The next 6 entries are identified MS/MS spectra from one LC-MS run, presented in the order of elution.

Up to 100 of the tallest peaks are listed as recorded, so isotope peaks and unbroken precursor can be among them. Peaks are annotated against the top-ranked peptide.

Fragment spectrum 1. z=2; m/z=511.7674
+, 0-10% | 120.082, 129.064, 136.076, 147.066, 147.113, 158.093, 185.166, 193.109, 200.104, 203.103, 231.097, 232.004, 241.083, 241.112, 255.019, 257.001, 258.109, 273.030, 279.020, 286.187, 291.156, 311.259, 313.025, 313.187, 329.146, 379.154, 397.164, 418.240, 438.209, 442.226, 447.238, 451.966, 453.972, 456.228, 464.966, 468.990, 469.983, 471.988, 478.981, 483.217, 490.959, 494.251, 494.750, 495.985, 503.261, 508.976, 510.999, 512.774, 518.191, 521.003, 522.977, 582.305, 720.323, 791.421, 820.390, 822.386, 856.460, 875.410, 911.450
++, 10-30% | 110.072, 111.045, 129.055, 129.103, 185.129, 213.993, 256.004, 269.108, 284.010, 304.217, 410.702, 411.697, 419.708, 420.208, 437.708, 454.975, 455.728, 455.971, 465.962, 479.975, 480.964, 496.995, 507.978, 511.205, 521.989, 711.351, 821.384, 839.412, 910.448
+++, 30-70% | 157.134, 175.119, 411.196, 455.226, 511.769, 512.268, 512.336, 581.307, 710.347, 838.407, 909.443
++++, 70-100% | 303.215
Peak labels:
- immonium Y, 136.076
- a2, 157.134
- y1-NH3, 158.093
- y1, 175.119
- b2, 185.129
- int(AQ), 200.104
- int(QE), 258.109
- y2-NH3, 286.187
- y4^2, 291.156
- y2, 303.215
- y2 M+1, 304.217
- b3, 313.187
- int(AQE), 329.146
- y6-H2O^2, 410.702
- y6-NH3^2, 411.196
- y6-NH3^2 M+1, 411.697
- y3, 418.240
- y6^2, 419.708
- y6^2 M+1, 420.208
- b4, 442.226
- y7^2, 455.226
- y7^2 M+1, 455.728
- y7^2 M+2, 456.228
- prec^2, 511.769
- prec^2 M+1, 512.268
- prec^2 M+2, 512.774
- y4, 581.307
- y5, 710.347
- y5 M+1, 711.351
- b6, 720.323
- y6-H2O, 820.390
- y6-NH3, 821.384
- y6-NH3 M+1, 822.386
- y6, 838.407
- y6 M+1, 839.412
- y7, 909.443
- y7 M+1, 910.448
- y7 M+2, 911.450
Proposed sequence: LAQEYDKR - very strong, 99%
Formula: C44H71N13O15; Measured neutral mass: 1021.520 Da

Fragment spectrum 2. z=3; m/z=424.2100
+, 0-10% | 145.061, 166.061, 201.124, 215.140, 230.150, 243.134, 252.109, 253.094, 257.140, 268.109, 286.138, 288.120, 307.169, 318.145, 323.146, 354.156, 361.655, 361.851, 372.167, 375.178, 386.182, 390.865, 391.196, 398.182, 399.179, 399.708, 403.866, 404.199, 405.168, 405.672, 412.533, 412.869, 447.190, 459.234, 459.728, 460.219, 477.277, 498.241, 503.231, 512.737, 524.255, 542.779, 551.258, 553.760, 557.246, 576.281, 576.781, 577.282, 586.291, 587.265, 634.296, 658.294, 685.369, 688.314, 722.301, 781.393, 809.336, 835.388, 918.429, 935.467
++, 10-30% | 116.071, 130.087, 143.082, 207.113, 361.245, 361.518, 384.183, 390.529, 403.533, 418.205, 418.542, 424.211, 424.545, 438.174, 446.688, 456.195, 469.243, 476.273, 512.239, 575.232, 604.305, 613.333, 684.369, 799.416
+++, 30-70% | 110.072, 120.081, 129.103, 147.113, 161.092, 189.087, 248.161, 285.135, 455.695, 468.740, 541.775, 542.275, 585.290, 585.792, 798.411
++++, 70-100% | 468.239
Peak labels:
- immonium H, 110.072
- y2-NH3^2, 116.071
- immonium F, 120.081
- y1-H2O, 129.103
- y1-NH3, 130.087
- y1, 147.113
- a2, 161.092
- b2, 189.087
- int(LT), 215.140
- y2-H2O, 230.150
- y2, 248.161
- int(HN), 252.109
- int(HD), 253.094
- int(FH-CO), 257.140
- int(FH), 285.135
- int(FH) M+1, 286.138
- y5^2, 307.169
- b3-H2O, 318.145
- int(HNA), 323.146
- int(SFH-H2O), 354.156
- y3, 361.245
- y9^3, 361.518
- y9^3 M+1, 361.851
- int(SFH), 372.167
- y10^3, 390.529
- y10^3 M+1, 390.865
- y10^3 M+2, 391.196
- b7^2, 398.182
- int(FHN), 399.179
- y7^2, 399.708
- prec-H2O^3, 418.205
- prec-H2O^3 M+1, 418.542
- prec^3, 424.211
- prec^3 M+1, 424.545
- int(NAHD), 438.174
- b8-H2O^2, 446.688
- b8-H2O^2 M+1, 447.190
- b8^2, 455.695
- b8^2 M+1, 456.195
- y8-H2O^2, 459.234
- y8-NH3^2, 459.728
- y8^2, 468.239
- y8^2 M+1, 468.740
- y8^2 M+2, 469.243
- y4, 476.273
- y4 M+1, 477.277
- b9-H2O^2, 503.231
- b9^2, 512.239
- b9^2 M+1, 512.737
- y9^2, 541.775
- y9^2 M+1, 542.275
- y9^2 M+2, 542.779
- b10-H2O^2, 553.760
- y10-H2O^2, 576.281
- y10-NH3^2, 576.781
- y10-NH3^2 M+1, 577.282
- y10^2, 585.290
- y10^2 M+1, 585.792
- y10^2 M+2, 586.291
- b5, 587.265
- y5, 613.333
- b6, 658.294
- y6, 684.369
- y6 M+1, 685.369
- y7-NH3, 781.393
- y7, 798.411
- y7 M+1, 799.416
- y8, 935.467
Proposed sequence: TSFHNAHDLTK - very strong, 99%
Formula: C55H83N17O18; Measured neutral mass: 1269.608 Da

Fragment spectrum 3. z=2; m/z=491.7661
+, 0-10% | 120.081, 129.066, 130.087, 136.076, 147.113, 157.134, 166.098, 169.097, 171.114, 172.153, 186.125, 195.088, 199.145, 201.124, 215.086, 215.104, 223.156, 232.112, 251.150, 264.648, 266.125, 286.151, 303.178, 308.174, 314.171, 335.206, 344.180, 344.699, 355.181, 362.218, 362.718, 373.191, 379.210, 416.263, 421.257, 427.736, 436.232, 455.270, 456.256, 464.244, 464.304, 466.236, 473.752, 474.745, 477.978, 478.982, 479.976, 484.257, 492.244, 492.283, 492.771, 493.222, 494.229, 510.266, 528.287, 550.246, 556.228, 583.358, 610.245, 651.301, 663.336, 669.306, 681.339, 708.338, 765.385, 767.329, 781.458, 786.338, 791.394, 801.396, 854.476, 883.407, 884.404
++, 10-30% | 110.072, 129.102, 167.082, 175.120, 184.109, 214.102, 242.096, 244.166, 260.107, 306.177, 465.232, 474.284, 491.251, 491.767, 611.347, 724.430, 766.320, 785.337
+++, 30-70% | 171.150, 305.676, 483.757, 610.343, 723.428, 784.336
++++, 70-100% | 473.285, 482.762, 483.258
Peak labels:
- immonium H, 110.072
- int(GL), 171.114
- y1, 175.120
- int(HG), 195.088
- int(LH-CO), 223.156
- a2, 232.112
- b2-H2O, 242.096
- int(LH), 251.150
- b2, 260.107
- y2-NH3, 286.151
- y2, 303.178
- y5^2, 305.676
- y5^2 M+1, 306.177
- int(LHG), 308.174
- b3-H2O, 355.181
- y6^2, 362.218
- y6^2 M+1, 362.718
- b3, 373.191
- y3, 416.263
- int(LHGL), 421.257
- y7^2, 427.736
- int(HGLQ), 436.232
- y4-NH3, 456.256
- y4, 473.285
- y4 M+1, 474.284
- prec-H2O^2, 482.762
- prec-NH3^2, 483.258
- prec-NH3^2 M+1, 483.757
- prec-NH3^2 M+2, 484.257
- prec^2, 491.767
- b5-NH3, 550.246
- y5, 610.343
- y5 M+1, 611.347
- b6-NH3, 663.336
- y6, 723.428
- y6 M+1, 724.430
- b7-NH3, 791.394
- y7, 854.476
Proposed sequence: QMLHGLQR - very strong, 99%
Formula: C41H71N15O11S; Measured neutral mass: 981.518 Da

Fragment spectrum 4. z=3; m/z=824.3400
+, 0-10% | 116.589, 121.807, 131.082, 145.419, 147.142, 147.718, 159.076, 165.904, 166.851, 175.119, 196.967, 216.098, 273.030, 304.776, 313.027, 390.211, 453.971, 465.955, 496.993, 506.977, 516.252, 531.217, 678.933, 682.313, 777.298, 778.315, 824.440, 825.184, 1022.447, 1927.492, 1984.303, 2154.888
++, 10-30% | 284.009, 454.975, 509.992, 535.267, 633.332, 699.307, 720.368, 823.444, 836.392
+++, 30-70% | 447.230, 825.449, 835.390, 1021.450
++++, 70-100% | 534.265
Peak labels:
- y1, 175.119
- int(SQ), 216.098
- y3, 390.211
- y4, 447.230
- y5-H2O, 516.252
- y5, 534.265
- y5 M+1, 535.267
- y6, 633.332
- y7, 720.368
- y8, 835.390
- y8 M+1, 836.392
- y10, 1021.450
- y10 M+1, 1022.447
Proposed sequence: (ac)-TMDDISQEEGSSQGEDSVSGSQR - strong, 90%
Formula: C94H151N29O47S; Measured neutral mass: 2469.998 Da

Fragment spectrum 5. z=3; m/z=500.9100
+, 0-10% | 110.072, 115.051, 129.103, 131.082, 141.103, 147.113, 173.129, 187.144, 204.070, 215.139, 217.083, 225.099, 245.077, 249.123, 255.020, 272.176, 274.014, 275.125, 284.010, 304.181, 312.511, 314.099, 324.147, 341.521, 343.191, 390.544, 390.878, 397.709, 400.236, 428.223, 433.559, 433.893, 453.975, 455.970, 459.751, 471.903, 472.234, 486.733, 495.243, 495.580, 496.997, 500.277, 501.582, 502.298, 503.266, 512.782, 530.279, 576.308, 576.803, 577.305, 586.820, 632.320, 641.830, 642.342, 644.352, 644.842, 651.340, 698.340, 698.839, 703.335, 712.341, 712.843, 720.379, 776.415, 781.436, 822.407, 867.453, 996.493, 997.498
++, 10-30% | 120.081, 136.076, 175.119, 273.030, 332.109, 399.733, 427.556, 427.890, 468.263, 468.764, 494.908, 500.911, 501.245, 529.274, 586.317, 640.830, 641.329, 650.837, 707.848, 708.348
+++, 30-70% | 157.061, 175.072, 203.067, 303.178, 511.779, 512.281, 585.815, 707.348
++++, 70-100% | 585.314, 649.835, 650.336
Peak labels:
- immonium H, 110.072
- immonium F, 120.081
- a2, 175.072
- y1, 175.119
- b2, 203.067
- b2 M+1, 204.070
- int(DE-CO), 217.083
- int(SH), 225.099
- int(DE), 245.077
- y2, 303.178
- y2 M+1, 304.181
- b3-H2O, 314.099
- b3, 332.109
- y5^2, 343.191
- y9^3, 390.544
- y9^3 M+1, 390.878
- y6^2, 399.733
- y6^2 M+1, 400.236
- y10^3, 433.559
- y10^3 M+1, 433.893
- y7-NH3^2, 459.751
- y7^2, 468.263
- y7^2 M+1, 468.764
- y11^3, 471.903
- b8^2, 486.733
- prec-H2O^3, 494.908
- prec-H2O^3 M+1, 495.243
- prec-H2O^3 M+2, 495.580
- prec^3, 500.911
- prec^3 M+1, 501.245
- prec^3 M+2, 501.582
- y8-NH3^2, 503.266
- y8^2, 511.779
- y8^2 M+1, 512.281
- y8^2 M+2, 512.782
- y4, 529.274
- y4 M+1, 530.279
- y9-H2O^2, 576.308
- y9-NH3^2, 576.803
- y9-NH3^2 M+1, 577.305
- y9^2, 585.314
- y9^2 M+1, 585.815
- y9^2 M+2, 586.317
- y9^2 M+3, 586.820
- y10-H2O^2, 640.830
- y10-H2O^2 M+1, 641.329
- y10-H2O^2 M+2, 641.830
- y10^2, 649.835
- y10^2 M+1, 650.336
- y10^2 M+2, 650.837
- y10^2 M+3, 651.340
- y11-H2O^2, 698.340
- y11-NH3^2, 698.839
- y11^2, 707.348
- y11^2 M+1, 707.848
- y11^2 M+2, 708.348
- y6-NH3, 781.436
Proposed sequence: SDEFSHLRPEQR - very strong, 99%
Formula: C63H97N21O22; Measured neutral mass: 1499.708 Da

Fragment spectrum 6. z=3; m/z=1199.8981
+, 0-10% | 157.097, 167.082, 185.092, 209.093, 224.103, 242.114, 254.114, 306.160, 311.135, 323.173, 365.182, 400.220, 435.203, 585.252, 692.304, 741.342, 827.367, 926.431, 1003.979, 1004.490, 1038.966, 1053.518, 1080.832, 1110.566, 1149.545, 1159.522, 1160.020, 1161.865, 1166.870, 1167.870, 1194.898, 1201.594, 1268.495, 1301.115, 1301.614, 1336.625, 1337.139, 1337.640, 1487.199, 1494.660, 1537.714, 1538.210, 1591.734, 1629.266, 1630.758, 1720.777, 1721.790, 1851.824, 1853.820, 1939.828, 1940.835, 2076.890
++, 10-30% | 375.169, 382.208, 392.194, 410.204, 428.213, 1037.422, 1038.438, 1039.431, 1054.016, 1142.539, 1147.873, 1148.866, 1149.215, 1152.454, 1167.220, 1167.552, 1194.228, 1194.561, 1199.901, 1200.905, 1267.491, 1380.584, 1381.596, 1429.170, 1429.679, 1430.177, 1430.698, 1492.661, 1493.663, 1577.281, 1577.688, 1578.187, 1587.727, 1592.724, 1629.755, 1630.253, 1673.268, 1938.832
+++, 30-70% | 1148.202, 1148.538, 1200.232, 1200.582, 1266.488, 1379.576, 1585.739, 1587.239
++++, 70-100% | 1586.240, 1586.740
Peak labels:
- b2, 157.097
- int(PS-H2O), 167.082
- int(PS), 185.092
- int(GPS-H2O), 224.103
- int(GPS), 242.114
- y2, 306.160
- b4-H2O, 323.173
- a5, 400.220
- b5-H2O, 410.204
- b5, 428.213
- y3, 435.203
- int(PSSPTD), 585.252
- y5, 692.304
- b8, 741.342
- b10, 926.431
- b20^2, 1003.979
- y8, 1037.422
- b21^2, 1053.518
- b21^2 M+1, 1054.016
- y31^3, 1147.873
- y31^3 M+1, 1148.202
- y31^3 M+2, 1148.538
- y31^3 M+3, 1148.866
- y9, 1152.454
- y19^2, 1159.522
- y19^2 M+1, 1160.020
- y32^3, 1166.870
- prec-NH3^3, 1194.228
- prec-NH3^3 M+1, 1194.561
- prec-NH3^3 M+2, 1194.898
- prec^3, 1199.901
- prec^3 M+1, 1200.232
- y10, 1266.488
- y10 M+1, 1267.491
- y10 M+2, 1268.495
- y22^2, 1301.115
- y22^2 M+1, 1301.614
- y23^2, 1336.625
- y11, 1379.576
- y11 M+1, 1380.584
- y11 M+2, 1381.596
- y25^2, 1429.170
- y25^2 M+1, 1429.679
- y25^2 M+2, 1430.177
- y12, 1492.661
- y12 M+1, 1493.663
- y12 M+2, 1494.660
- y28^2, 1585.739
- y28^2 M+1, 1586.240
- y28^2 M+2, 1586.740
- y28^2 M+3, 1587.239
- y13, 1591.734
- y13 M+1, 1592.724
- y29^2, 1629.266
- y29^2 M+1, 1629.755
- y29^2 M+2, 1630.253
- y29^2 M+3, 1630.758
- y14, 1720.777
- y14 M+1, 1721.790
- y15, 1851.824
- y16, 1938.832
- y16 M+1, 1939.828
- y16 M+2, 1940.835
Proposed sequence: VGPSSPTDGQAALVELHSMEVILNDSEEQEEMR - very strong, 99%
Formula: C149H241N41O58S2; Measured neutral mass: 3596.672 Da

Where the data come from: The material is from Homo sapiens. Fragmentation method: HCD.